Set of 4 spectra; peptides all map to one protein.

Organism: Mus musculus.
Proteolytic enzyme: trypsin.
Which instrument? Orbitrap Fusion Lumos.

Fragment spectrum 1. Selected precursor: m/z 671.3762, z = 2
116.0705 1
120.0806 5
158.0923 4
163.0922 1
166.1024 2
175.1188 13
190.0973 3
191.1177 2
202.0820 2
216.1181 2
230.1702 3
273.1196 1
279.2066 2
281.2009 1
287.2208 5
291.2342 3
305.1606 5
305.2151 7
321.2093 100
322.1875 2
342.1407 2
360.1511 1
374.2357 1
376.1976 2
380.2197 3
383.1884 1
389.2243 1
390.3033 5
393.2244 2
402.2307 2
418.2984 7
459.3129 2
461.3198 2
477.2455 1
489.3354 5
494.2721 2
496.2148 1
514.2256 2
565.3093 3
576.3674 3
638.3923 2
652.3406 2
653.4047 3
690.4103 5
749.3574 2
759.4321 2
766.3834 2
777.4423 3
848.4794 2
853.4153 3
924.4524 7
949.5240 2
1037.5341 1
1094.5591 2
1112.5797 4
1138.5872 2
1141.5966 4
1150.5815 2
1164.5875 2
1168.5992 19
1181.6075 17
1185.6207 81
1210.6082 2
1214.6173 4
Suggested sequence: [+304.2071]-IASNSATAFR (99%)
Marked peaks: immonium F 120.0806 | y1-NH3 158.0923 | y1 175.1188 | int ASN 273.1196 | y2-NH3 305.1606 | tag ion 305.2151 | y2 322.1875 | int ASNS 360.1511 | y3-NH3 376.1976 | a1 390.3033 | y3 393.2244 | b1 418.2984 | y4-NH3 477.2455 | b2 489.3354 | y4 494.2721 | y5 565.3093 | b3 576.3674 | y6 652.3406 | b4 690.4103 | y7-NH3 749.3574 | b5-H2O 759.4321 | y7 766.3834 | b5 777.4423 | b6 848.4794 | y8 853.4153 | y9 924.4524 | b7 949.5240

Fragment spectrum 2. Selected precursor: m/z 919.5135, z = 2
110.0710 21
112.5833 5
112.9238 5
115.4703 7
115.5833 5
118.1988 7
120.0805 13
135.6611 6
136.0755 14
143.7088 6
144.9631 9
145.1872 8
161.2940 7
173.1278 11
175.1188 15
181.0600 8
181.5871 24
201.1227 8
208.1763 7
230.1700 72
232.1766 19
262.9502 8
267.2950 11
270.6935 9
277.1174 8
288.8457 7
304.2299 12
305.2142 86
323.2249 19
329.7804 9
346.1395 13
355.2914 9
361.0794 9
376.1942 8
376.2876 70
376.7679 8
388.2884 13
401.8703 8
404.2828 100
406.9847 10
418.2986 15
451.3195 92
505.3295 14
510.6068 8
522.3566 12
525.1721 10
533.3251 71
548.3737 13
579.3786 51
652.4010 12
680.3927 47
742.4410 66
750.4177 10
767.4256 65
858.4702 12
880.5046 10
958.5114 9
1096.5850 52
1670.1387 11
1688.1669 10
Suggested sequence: [+304.2071]-VEFSLTDYGAK[+304.2071] (99%)
Marked peaks: immonium F 120.0805 | immonium Y 136.0755 | int SL-CO 173.1278 | int SL 201.1227 | int EF 277.1174 | tag ion 305.2142 | a1 376.2876 | b1 404.2828 | y1 451.3195 | a2 505.3295 | y2 522.3566 | b2 533.3251 | y3 579.3786 | a3 652.4010 | b3 680.3927 | y4 742.4410 | b4 767.4256 | b5 880.5046 | y6 958.5114 | b7 1096.5850

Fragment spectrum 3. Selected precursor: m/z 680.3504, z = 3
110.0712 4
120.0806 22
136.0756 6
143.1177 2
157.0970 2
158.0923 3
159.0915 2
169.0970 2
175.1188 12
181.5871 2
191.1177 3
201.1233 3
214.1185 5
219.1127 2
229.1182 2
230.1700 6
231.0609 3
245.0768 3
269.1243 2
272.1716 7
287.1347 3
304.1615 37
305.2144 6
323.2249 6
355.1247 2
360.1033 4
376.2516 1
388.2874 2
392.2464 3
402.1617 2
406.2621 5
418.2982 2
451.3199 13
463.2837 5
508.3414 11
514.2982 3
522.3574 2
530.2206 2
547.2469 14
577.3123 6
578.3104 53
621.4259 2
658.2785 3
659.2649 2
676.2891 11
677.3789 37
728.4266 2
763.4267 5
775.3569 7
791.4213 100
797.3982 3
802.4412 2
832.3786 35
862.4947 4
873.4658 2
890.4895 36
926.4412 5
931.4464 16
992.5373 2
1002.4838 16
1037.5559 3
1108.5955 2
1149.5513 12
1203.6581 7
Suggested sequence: [+304.2071]-SADVNVFAVGVEGADER (99%)
Marked peaks: immonium F 120.0806 | int VG 157.0970 | y1-NH3 158.0923 | y1 175.1188 | int FA-CO 191.1177 | int VE-CO 201.1233 | int VN 214.1185 | int FA 219.1127 | int VE 229.1182 | int DE 245.0768 | y2-NH3 287.1347 | y2 304.1615 | tag ion 305.2144 | b1 392.2464 | y3-NH3 402.1617 | b2 463.2837 | y5-NH3 530.2206 | y5 547.2469 | b3 578.3104 | y6-H2O 658.2785 | y6-NH3 659.2649 | y6 676.2891 | b4 677.3789 | a5 763.4267 | y7 775.3569 | b5 791.4213 | y8 832.3786 | a6 862.4947 | b6-NH3 873.4658 | b6 890.4895 | y9 931.4464 | y10 1002.4838 | b7 1037.5559 | b8 1108.5955 | y11 1149.5513

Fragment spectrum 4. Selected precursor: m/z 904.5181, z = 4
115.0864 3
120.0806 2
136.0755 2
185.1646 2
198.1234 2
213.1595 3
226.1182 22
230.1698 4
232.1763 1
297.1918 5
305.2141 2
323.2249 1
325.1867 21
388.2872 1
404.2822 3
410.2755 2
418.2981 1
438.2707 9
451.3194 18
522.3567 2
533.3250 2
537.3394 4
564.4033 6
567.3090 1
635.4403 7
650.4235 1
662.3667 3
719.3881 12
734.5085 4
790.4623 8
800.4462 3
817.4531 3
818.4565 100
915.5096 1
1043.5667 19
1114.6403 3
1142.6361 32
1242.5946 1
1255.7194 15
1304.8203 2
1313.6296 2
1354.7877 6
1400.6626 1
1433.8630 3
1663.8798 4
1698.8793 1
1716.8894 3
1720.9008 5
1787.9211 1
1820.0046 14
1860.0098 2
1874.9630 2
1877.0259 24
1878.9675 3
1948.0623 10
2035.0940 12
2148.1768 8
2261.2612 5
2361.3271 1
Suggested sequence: [+304.2071]-VEEGVPQVLVLISAGPSSDEIRDSVVALK[+304.2071] (99%)
Marked peaks: int VL-CO 185.1646 | int PQ-CO 198.1234 | int VL 213.1595 | int PQ 226.1182 | tag ion 305.2141 | int VPQ 325.1867 | b1 404.2822 | int PQVL 438.2707 | y1 451.3194 | b2 533.3250 | int PQVLV 537.3394 | y2 564.4033 | y3 635.4403 | int PQVLVL 650.4235 | b3 662.3667 | b4 719.3881 | y4 734.5085 | a5 790.4623 | b5-H2O 800.4462 | b5 818.4565 | b6 915.5096 | b7 1043.5667 | a8 1114.6403 | b8 1142.6361 | b9 1255.7194 | y9 1304.8203 | b10 1354.7877 | y10 1433.8630 | y14 1820.0046 | y15-NH3 1860.0098 | y15 1877.0259 | y16 1948.0623 | y17 2035.0940 | y18 2148.1768 | y19 2261.2612

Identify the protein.
Collagen alpha-3(VI) chain (Col6a3, E9PWQ3).